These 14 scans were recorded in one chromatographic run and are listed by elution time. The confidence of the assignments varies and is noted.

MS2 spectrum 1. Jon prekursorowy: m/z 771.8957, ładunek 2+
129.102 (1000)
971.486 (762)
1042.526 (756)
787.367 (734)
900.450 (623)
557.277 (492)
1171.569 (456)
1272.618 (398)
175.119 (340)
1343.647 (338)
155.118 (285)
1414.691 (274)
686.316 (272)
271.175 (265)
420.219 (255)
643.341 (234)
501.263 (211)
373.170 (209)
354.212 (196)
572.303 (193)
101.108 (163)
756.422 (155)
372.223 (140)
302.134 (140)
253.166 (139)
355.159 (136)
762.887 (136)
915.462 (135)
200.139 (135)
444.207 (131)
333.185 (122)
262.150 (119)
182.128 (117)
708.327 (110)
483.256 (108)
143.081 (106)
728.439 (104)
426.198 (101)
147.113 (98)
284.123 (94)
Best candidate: KAATEAALAEH(ox)TASR (0.70); alternatively something else (0.30)
Neutral mass: 1541.777 Da
Explained peaks:
m/z 971.486: y9
m/z 1042.526: y10
m/z 787.367: y7
m/z 900.450: y8
m/z 1171.569: y11
m/z 1272.618: y12
m/z 175.119: y1
m/z 1343.647: y13
m/z 1414.691: y14
m/z 271.175: b3
m/z 643.341: b7
m/z 501.263: b5
m/z 373.170: int AATE
m/z 354.212: b4-H2O
m/z 572.303: b6
m/z 101.108: a1
m/z 756.422: b8
m/z 372.223: b4
m/z 302.134: int ATE
m/z 253.166: b3-H2O
m/z 762.887: parent-H2O^2
m/z 200.139: b2
m/z 333.185: y3
m/z 262.150: y2
m/z 182.128: b2-H2O
m/z 483.256: b5-H2O
m/z 143.081: int AA
m/z 284.123: int ATE-H2O

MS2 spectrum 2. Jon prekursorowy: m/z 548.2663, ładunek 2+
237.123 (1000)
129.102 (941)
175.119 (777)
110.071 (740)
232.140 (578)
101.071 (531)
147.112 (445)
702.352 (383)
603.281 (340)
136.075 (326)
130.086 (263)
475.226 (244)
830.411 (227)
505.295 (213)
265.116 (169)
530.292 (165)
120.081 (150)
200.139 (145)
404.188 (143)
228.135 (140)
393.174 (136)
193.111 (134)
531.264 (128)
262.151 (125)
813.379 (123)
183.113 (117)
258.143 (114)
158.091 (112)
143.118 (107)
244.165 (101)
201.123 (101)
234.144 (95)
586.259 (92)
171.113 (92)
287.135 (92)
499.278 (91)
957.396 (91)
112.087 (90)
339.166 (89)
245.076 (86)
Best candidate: TYQVQAGDGR as its M+1 isotope (0.99)
Monoisotopic mass: 1093.5152 Da
Neutral mass: 1094.518 Da (M+1 peak)
Order not shown by the fragments: T1-Y2, G7-D8
Explained peaks:
m/z 237.123: a2
m/z 175.119: y1
m/z 232.140: y2
m/z 101.071: immonium Q
m/z 702.352: y7
m/z 603.281: y6
m/z 136.075: immonium Y
m/z 475.226: y5
m/z 830.411: y8
m/z 265.116: b2
m/z 200.139: int QV-CO
m/z 404.188: y4
m/z 228.135: int QV
m/z 393.174: b3
m/z 813.379: y8-NH3
m/z 158.091: y1-NH3
m/z 586.259: y6-NH3
m/z 112.087: immonium R-NH3

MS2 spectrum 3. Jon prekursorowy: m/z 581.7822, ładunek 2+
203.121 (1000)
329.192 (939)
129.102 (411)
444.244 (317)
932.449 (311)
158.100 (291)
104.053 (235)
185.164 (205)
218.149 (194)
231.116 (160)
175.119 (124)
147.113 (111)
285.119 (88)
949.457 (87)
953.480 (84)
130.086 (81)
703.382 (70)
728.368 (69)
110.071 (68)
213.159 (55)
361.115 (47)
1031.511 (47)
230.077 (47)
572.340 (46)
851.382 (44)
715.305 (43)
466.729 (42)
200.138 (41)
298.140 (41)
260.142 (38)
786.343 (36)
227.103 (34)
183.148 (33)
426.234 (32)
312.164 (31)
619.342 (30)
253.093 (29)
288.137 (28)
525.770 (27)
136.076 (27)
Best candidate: unassigned
Neutral mass: 1161.550 Da

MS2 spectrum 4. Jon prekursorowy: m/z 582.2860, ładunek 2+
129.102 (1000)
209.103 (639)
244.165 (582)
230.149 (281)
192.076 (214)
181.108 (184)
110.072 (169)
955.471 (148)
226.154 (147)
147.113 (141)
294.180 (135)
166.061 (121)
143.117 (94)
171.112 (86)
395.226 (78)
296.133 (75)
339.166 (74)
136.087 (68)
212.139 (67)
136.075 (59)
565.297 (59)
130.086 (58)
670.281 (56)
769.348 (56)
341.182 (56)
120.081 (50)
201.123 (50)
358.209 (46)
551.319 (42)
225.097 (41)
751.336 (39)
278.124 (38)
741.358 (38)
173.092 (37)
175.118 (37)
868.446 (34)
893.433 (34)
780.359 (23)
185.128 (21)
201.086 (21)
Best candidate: AHSSTEGVTKF (0.99)
Monoisotopic mass: 1162.5619 Da
Neutral mass: 1162.557 Da
Order not shown by the fragments: A1-H2, S4-E6, K10-F11
Explained peaks:
m/z 209.103: b2
m/z 181.108: a2
m/z 110.072: immonium H
m/z 955.471: y9
m/z 294.180: y2
m/z 395.226: y3
m/z 296.133: b3
m/z 670.281: b7
m/z 769.348: b8
m/z 120.081: immonium F
m/z 551.319: y5
m/z 751.336: b8-H2O
m/z 278.124: b3-H2O
m/z 868.446: y8

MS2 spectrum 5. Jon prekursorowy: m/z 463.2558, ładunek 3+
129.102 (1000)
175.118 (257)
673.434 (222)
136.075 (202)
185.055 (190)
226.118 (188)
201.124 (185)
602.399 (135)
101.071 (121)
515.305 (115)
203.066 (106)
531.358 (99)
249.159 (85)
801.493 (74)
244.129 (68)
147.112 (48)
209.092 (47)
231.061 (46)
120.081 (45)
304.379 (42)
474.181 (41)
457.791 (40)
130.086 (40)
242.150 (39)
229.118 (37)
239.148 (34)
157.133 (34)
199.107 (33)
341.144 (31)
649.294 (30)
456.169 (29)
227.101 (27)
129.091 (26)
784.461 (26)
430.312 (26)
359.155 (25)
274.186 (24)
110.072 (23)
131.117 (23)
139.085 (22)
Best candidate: DDKDLQAATK(me)IR (0.85); alternatively something else (0.15)
Monoisotopic mass: 1386.7467 Da
Neutral mass: 1386.746 Da
Order not shown by the fragments: K10-I11
Explained peaks:
m/z 175.118: y1
m/z 673.434: y6
m/z 226.118: int AAT-H2O
m/z 602.399: y5
m/z 101.071: immonium Q
m/z 515.305: y9^2
m/z 203.066: a2
m/z 531.358: y4
m/z 801.493: y7
m/z 244.129: int AAT
m/z 231.061: b2
m/z 474.181: b4
m/z 457.791: y8^2
m/z 341.144: b3-H2O
m/z 456.169: b4-H2O
m/z 784.461: y7-NH3
m/z 430.312: y3
m/z 359.155: b3

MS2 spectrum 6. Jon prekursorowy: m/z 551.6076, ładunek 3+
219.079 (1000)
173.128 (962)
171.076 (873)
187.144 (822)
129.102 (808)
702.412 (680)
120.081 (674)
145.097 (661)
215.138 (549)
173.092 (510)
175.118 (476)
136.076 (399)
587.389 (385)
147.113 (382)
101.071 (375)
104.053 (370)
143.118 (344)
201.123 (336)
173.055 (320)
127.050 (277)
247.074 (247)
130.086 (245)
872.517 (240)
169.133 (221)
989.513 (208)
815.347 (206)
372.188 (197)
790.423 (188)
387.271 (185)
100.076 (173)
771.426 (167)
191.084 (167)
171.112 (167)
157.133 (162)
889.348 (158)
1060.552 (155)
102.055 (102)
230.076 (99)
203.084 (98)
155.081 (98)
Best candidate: DMTLMAAQTDELGKK as its M+1 isotope (0.90)
Monoisotopic mass: 1650.7957 Da
Neutral mass: 1651.801 Da (M+1 peak)
Order not shown by the fragments: D1-M2, T3-M5, A7-Q8, T9-K14
Explained peaks:
m/z 219.079: a2
m/z 129.102: y1-H2O
m/z 147.113: y1
m/z 101.071: immonium Q
m/z 104.053: immonium M
m/z 247.074: b2
m/z 130.086: y1-NH3
m/z 989.513: y9
m/z 790.423: y7
m/z 1060.552: y10
m/z 102.055: immonium E

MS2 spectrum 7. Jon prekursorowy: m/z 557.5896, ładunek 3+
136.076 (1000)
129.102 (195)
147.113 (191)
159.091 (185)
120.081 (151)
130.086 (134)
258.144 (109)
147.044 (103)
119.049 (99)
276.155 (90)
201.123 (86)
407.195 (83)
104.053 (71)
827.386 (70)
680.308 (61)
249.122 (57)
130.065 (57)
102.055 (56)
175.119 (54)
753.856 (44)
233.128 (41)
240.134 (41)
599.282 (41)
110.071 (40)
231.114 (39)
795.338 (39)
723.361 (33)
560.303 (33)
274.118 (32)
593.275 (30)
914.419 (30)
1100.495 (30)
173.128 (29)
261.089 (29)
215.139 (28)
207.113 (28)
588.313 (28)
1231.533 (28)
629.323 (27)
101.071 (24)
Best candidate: YPSREELDSWMEK as its M+1 isotope (0.99)
Monoisotopic mass: 1668.7454 Da
Neutral mass: 1669.747 Da (M+1 peak)
Order not shown by the fragments: P2-L7
Explained peaks:
m/z 136.076: immonium Y
m/z 129.102: y1-H2O
m/z 147.113: y1
m/z 159.091: immonium W
m/z 130.086: y1-NH3
m/z 258.144: y2-H2O
m/z 276.155: y2
m/z 407.195: y3
m/z 104.053: immonium M
m/z 680.308: y5
m/z 102.055: immonium E
m/z 753.856: y12^2
m/z 233.128: a2
m/z 599.282: int PSREE
m/z 795.338: y6
m/z 274.118: int SW
m/z 593.275: y4
m/z 261.089: int ME

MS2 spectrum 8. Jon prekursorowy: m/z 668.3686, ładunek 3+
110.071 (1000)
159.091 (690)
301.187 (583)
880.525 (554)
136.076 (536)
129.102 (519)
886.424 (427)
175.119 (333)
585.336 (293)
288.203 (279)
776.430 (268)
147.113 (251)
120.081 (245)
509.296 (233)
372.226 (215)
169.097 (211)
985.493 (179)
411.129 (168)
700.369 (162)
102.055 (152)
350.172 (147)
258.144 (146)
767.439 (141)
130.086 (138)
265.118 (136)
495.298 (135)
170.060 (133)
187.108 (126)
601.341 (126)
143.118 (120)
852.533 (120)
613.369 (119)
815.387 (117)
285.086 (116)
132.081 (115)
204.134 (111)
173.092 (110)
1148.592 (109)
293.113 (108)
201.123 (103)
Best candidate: SALREPLLHVADDAPELR as its M+1 isotope (0.90)
Monoisotopic mass: 2001.0643 Da
Neutral mass: 2002.084 Da (M+1 peak)
Order not shown by the fragments: S1-L7, A14-E16
Explained peaks:
m/z 110.071: immonium H
m/z 880.525: b8
m/z 886.424: y8
m/z 175.119: y1
m/z 585.336: y5
m/z 288.203: y2
m/z 509.296: b9^2
m/z 985.493: y9
m/z 700.369: y6
m/z 102.055: immonium E
m/z 767.439: b7
m/z 852.533: a8
m/z 815.387: y7

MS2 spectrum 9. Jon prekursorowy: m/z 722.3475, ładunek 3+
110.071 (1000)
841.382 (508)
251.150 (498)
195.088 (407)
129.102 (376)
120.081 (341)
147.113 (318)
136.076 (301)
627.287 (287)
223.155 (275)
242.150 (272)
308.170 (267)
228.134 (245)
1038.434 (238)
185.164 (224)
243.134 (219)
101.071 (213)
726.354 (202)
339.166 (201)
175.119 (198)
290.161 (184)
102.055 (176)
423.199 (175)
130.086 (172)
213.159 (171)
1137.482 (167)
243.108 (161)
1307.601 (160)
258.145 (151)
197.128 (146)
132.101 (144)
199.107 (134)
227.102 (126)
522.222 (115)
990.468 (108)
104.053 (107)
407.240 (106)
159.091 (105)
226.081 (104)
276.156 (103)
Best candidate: HLGDFGVDPESASHTQINQL (0.90)
Monoisotopic mass: 2164.0185 Da
Neutral mass: 2164.021 Da
Order not shown by the fragments: H1-L2, F5-G6, P9-Q19
Explained peaks:
m/z 110.071: immonium H
m/z 841.382: b8
m/z 251.150: b2
m/z 120.081: immonium F
m/z 627.287: b6
m/z 223.155: a2
m/z 242.150: y2-H2O
m/z 308.170: b3
m/z 228.134: int IN
m/z 243.134: y2-NH3
m/z 101.071: immonium Q
m/z 726.354: b7
m/z 290.161: b3-H2O
m/z 102.055: immonium E
m/z 423.199: b4
m/z 243.108: int NQ
m/z 132.101: y1
m/z 199.107: int PE-CO
m/z 227.102: int PE

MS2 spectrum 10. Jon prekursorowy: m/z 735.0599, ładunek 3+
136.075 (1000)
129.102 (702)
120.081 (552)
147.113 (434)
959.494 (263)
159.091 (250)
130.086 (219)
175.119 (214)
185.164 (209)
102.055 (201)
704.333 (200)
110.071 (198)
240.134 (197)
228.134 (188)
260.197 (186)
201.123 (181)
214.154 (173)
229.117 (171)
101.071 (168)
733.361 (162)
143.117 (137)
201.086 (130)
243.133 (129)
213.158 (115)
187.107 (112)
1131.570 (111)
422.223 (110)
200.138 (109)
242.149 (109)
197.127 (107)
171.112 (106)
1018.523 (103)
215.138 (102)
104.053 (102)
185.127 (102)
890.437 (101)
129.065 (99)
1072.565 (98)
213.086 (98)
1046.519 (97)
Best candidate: unknown
Neutral mass: 2202.158 Da

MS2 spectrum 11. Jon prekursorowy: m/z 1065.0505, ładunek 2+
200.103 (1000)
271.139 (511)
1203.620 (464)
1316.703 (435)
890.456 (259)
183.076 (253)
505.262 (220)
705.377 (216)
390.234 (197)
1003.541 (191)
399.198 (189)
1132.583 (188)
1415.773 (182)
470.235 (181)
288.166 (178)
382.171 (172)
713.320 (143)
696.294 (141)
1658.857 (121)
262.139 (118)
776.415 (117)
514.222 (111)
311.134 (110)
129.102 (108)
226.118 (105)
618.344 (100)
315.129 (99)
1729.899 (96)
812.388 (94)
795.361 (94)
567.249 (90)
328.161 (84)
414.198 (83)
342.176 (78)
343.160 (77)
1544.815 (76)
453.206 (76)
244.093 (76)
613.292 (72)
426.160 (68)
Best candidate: AQAQANEVIAEINASIDKDK as its M+1 isotope (0.99)
Monoisotopic mass: 2127.0808 Da
Neutral mass: 2128.086 Da (M+1 peak)
Order not shown by the fragments: A1-Q2, D19-K20
Explained peaks:
m/z 200.103: b2
m/z 271.139: b3
m/z 1203.620: y11
m/z 1316.703: y12
m/z 890.456: y8
m/z 183.076: b2-NH3
m/z 505.262: y4
m/z 705.377: y6
m/z 390.234: y3
m/z 1003.541: y9
m/z 399.198: b4
m/z 1132.583: y10
m/z 1415.773: y13
m/z 470.235: b5
m/z 382.171: b4-NH3
m/z 713.320: b7
m/z 696.294: b7-NH3
m/z 1658.857: y15
m/z 262.139: y2
m/z 776.415: y7
m/z 129.102: y1-H2O
m/z 618.344: y5
m/z 315.129: int ANE
m/z 1729.899: y16
m/z 812.388: b8
m/z 795.361: b8-NH3
m/z 567.249: b6-NH3
m/z 328.161: int QAQ
m/z 414.198: int ANEV
m/z 343.160: int NEV
m/z 1544.815: y14
m/z 453.206: b5-NH3
m/z 244.093: int NE

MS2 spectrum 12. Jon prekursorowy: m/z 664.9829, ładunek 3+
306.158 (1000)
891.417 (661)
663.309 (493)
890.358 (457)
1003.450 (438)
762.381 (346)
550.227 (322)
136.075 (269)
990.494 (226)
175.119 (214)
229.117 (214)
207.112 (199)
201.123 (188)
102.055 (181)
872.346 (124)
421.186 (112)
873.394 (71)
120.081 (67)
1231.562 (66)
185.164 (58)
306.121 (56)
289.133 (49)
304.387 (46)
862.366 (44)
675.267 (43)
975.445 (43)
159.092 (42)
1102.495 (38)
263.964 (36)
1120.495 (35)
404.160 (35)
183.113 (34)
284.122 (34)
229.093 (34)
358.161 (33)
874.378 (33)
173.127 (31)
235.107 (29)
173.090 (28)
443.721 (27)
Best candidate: AYE(me)SHSSNIVEVLEDMR (0.65); alternatively something else (0.35)
Neutral mass: 1991.927 Da
Explained peaks:
m/z 306.158: y2
m/z 891.417: y7
m/z 663.309: y5
m/z 890.358: b8
m/z 1003.450: b9
m/z 762.381: y6
m/z 550.227: y4
m/z 136.075: immonium Y
m/z 990.494: y8
m/z 175.119: y1
m/z 229.117: int VE
m/z 207.112: a2
m/z 201.123: int VE-CO
m/z 102.055: immonium E
m/z 872.346: b8-H2O
m/z 421.186: y3
m/z 1231.562: b11
m/z 289.133: y2-NH3
m/z 862.366: a8
m/z 975.445: a9
m/z 1102.495: b10
m/z 404.160: y3-NH3
m/z 358.161: int LED
m/z 235.107: b2

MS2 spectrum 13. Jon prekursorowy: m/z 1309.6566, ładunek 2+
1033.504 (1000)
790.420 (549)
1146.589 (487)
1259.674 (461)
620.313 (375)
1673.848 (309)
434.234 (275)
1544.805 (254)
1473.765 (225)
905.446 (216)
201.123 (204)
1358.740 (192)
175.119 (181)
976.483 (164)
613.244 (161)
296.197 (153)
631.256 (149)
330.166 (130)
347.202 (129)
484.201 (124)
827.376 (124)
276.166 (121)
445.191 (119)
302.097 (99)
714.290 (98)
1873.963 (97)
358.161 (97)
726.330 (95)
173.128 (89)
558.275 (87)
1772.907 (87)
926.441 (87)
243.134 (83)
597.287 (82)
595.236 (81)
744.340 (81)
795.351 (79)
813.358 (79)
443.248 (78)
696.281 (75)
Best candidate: ISLEDGETVEADVLLGADGIWSATR as its M+1 isotope (0.99)
Monoisotopic mass: 2616.2919 Da
Neutral mass: 2617.299 Da (M+1 peak)
Order not shown by the fragments: I1-S2, L3-E4, G6-E7, G19-I20
Explained peaks:
m/z 1033.504: y10
m/z 790.420: y7
m/z 1146.589: y11
m/z 1259.674: y12
m/z 620.313: y5
m/z 1673.848: y16
m/z 434.234: y4
m/z 1544.805: y15
m/z 1473.765: y14
m/z 905.446: y8
m/z 201.123: b2
m/z 1358.740: y13
m/z 175.119: y1
m/z 976.483: y9
m/z 296.197: b3-H2O
m/z 330.166: int SLE
m/z 347.202: y3
m/z 827.376: b8-H2O
m/z 276.166: y2
m/z 445.191: int SLED
m/z 302.097: int EDG
m/z 1873.963: y18
m/z 358.161: int LED
m/z 726.330: b7-H2O
m/z 173.128: a2
m/z 558.275: b5
m/z 1772.907: y17
m/z 926.441: b9-H2O
m/z 243.134: int LE
m/z 597.287: b6-H2O
m/z 744.340: b7
m/z 443.248: b4

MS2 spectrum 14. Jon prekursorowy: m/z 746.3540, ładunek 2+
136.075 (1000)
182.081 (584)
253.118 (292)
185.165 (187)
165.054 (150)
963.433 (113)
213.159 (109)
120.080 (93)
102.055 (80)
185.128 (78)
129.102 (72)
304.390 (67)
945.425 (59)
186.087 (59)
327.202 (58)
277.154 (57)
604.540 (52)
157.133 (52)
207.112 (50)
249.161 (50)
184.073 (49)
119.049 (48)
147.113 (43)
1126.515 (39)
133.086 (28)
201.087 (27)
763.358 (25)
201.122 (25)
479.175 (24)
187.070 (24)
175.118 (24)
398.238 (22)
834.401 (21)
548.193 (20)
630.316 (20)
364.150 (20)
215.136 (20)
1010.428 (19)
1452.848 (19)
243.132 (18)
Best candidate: LVNASYDAEYLAY (0.99)
Monoisotopic mass: 1490.6929 Da
Neutral mass: 1490.693 Da
Order not shown by the fragments: L1-V2, S5-D7
Explained peaks:
m/z 136.075: immonium Y
m/z 182.081: y1
m/z 253.118: y2
m/z 185.165: a2
m/z 963.433: b9
m/z 213.159: b2
m/z 102.055: immonium E
m/z 185.128: int LA
m/z 945.425: b9-H2O
m/z 186.087: int NA
m/z 327.202: b3
m/z 277.154: int YL
m/z 157.133: int LA-CO
m/z 249.161: int YL-CO
m/z 1126.515: b10
m/z 201.087: int AE
m/z 763.358: b7
m/z 479.175: int YDAE
m/z 187.070: int DA
m/z 398.238: b4
m/z 834.401: b8
m/z 630.316: b6-H2O
m/z 364.150: int AEY

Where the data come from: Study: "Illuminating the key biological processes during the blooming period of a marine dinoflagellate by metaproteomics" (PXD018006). Organism: Prorocentrum donghaiense. Metaproteomic comparison of field-collected cells of the bloom-forming marine dinoflagellate Prorocentrum donghaiense at non-bloom, mid-bloom and late-bloom stages, asking how high biomass growth is sustained under low CO2 and inorganic nutrients. The deposited runs appear to be high-pH fractions of peptide samples. Trypsin digestion, Strata-X C18 desalting, high-pH reversed-phase fractionation into 10 fractions, each analysed twice by nano-LC-MS/MS on a Q Exactive HF, data-dependent top-30 acquisition, label-free. Proteins were digested with trypsin. Fragmentation: HCD; instrument: Q Exactive HF.